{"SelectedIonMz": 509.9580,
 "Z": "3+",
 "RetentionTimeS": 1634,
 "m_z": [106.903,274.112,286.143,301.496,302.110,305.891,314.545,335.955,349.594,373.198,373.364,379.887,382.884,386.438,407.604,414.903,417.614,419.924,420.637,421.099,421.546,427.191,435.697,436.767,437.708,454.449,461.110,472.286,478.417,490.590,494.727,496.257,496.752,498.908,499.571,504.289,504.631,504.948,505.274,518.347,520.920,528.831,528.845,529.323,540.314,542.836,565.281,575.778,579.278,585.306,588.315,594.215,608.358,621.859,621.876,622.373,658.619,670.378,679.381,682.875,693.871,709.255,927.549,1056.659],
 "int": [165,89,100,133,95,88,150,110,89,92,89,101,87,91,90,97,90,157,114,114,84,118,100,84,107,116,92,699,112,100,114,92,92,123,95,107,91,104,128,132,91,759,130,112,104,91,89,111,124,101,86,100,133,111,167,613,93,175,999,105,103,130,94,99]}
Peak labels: 286.143 = b3, 436.767 = y7++, 472.286 = y8++, 504.289 = parent-NH3+++, 528.831 = y9++, 585.306 = b5, 621.876 = y10++, 670.378 = y11-H2O++, 679.381 = y11++, 682.875 = b12-NH3++, 1056.659 = y9
What it could be: {"GLDWLANQLKNKK": "high"}
PTMs: none; Formula: C69H114N20O19; Theoretical neutral mass: 1526.8569 Da; Precursor mass error: -3.1 ppm; Intensity explained: 36%; Backbone bonds with an ion: 5 of 12; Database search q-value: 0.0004; Protein's organism: Mus musculus; Neutral mass: 1526.852 Da

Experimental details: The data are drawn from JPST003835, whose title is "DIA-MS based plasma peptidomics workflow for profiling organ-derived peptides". The sample is from Mus musculus. Digestion: none; peptides measured without protease treatment. Instrument = timsTOF HT.